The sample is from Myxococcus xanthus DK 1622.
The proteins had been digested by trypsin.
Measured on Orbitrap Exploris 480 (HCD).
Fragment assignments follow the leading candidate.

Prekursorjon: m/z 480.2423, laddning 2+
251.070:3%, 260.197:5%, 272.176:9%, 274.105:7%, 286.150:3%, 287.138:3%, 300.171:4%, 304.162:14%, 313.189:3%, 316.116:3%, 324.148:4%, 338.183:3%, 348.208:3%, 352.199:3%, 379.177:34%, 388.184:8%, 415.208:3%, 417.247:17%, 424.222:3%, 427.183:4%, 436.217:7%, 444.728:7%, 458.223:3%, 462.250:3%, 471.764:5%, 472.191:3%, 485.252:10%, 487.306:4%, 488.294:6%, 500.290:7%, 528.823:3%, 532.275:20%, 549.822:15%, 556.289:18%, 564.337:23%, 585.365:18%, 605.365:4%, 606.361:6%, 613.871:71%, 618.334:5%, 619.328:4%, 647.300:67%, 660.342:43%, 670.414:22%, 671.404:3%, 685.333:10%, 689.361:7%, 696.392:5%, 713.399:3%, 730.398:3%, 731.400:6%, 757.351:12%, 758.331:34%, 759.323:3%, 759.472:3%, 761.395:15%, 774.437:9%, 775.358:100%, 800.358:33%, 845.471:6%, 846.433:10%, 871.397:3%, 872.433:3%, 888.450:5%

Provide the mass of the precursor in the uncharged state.
In daltons, 958.470, from (m/z − 1.00728) × 2.

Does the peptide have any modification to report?
None to report.

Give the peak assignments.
{"y2 +ER": 304.16, "y3 +L": 417.25, "y4 +D": 532.28, "y5 +D": 647.30, "y6 +Q": 775.36, "y6 2+": 388.18, "y7 +L": 888.45, "y7 2+": 444.73, "b3 +ALQ": 313.19, "y2-H2O": 286.15, "y2-NH3": 287.14, "y6-H2O": 757.35, "y6-NH3": 758.33, "y6-H2O 2+": 379.18, "y7-NH3 2+": 436.22}

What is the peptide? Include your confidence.
ALQDDLER
Confidence: 0.99

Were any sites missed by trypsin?
Zero.